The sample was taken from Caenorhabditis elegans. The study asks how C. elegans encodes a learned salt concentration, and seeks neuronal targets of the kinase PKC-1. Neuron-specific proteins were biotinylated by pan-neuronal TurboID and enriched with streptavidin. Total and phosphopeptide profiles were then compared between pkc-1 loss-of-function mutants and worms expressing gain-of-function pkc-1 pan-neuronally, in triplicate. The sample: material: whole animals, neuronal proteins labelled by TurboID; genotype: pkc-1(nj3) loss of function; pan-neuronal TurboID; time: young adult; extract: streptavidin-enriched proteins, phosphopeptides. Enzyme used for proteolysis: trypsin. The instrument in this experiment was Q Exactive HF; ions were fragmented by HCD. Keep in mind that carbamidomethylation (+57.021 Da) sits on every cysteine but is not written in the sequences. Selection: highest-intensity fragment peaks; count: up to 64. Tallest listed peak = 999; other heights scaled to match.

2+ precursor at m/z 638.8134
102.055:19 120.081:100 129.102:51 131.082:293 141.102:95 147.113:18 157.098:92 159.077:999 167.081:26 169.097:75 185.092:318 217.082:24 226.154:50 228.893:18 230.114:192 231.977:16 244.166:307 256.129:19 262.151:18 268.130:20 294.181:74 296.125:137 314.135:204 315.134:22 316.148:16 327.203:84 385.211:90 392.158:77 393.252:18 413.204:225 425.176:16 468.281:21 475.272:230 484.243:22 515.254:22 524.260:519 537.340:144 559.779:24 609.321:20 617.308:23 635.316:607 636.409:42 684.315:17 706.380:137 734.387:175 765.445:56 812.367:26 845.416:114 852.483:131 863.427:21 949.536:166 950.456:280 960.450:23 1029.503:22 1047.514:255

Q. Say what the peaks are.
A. y1 +K = 147.113, y2 +P = 244.166, y3 +T[+79.9663] = 425.176, y5 +PL = 635.316, y6 +V = 734.387, y7 +E = 863.427, y8 +S = 950.456, y9 +P = 1047.514, y9 2+ = 524.260, y10 2+ +A = 559.779, b2 +SA = 159.077, b3 +A = 230.114, y1-H2O = 129.102, y2-H2O = 226.154, y3-H3PO4 = 327.203, y5-H3PO4 = 537.340, y5-H2O = 617.308, y6-H3PO4 = 636.409, y7-H3PO4 = 765.445, y7-H2O = 845.416, y8-H3PO4 = 852.483, y9-H3PO4 = 949.536, y9-H2O = 1029.503, y9-H3PO4 2+ = 475.272, y9-H2O 2+ = 515.254, a2 = 131.082, int AP-CO = 141.102, int PS-CO = 157.098, int PS-H2O = 167.081, int AP = 169.097, int PS = 185.092, int SE = 217.082, int APS = 256.129, int PSE-H2O = 296.125, int PSE = 314.135, int SEV = 316.148, int PLT[+79.9663] = 392.158, int PSEV = 413.204, immonium E = 102.055

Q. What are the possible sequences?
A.
  SAAPSEVPLT[+79.9663]PK, probability 0.99

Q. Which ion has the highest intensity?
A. m/z 159.077 represents b2, namely the first 2 residues (SA), charge 1+.

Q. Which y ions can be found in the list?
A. y1, y2, y3, y5, y6, y7, y8, y9 and y10.

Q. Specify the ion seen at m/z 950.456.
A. The signal at m/z 950.456 is annotated y8: the last 8 residues (SEVPLTPK), charge 1+.

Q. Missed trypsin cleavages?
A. None.